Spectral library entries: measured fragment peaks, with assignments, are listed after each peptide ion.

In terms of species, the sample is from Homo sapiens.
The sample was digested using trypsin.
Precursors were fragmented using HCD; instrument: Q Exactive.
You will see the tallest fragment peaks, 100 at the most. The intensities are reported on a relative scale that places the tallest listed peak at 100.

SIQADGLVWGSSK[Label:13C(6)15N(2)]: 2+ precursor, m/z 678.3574
101.072;27 [Imm-Q]
105.066;2
110.072;21
113.127;2
120.081;4
136.075;2
137.104;3
137.116;5 [y1-H2O]
138.067;3
155.082;3
155.127;3 [y1]
159.091;3 [Imm-W]
172.109;4 [int(QA-CO)]
173.114;4
173.129;100 [a2]
182.092;4
183.077;5
200.103;8 [int(QA)]
201.124;24 [b2]
212.118;2
242.158;8 [y2]
257.140;12
270.146;3
272.631;2
278.843;2
285.134;12
297.119;2
298.103;5
315.131;6 [int(QAD)]
328.205;2
329.184;25 [b3]
355.124;9
357.176;2 [int(ADGL)]
368.200;3 [y4-H2O]
385.209;2 [int(DGLV)]
386.213;30 [y4]
428.257;2
440.214;6
467.221;2
468.208;10
554.272;5
566.293;3
569.294;32 [y11-H2O++]
571.291;3
572.293;48 [y5]
669.334;3
671.360;24 [y6]
784.437;4 [y7]
821.876;2
841.470;20 [y8]
842.461;6
884.458;3
956.496;26 [y9]
1027.531;30 [b10]
1070.559;14
1072.549;5
1137.557;4
1138.573;11 [y11-NH3]
1139.541;6
1155.589;13 [y11]
1156.573;7
1217.617;7
Conf.: 0.99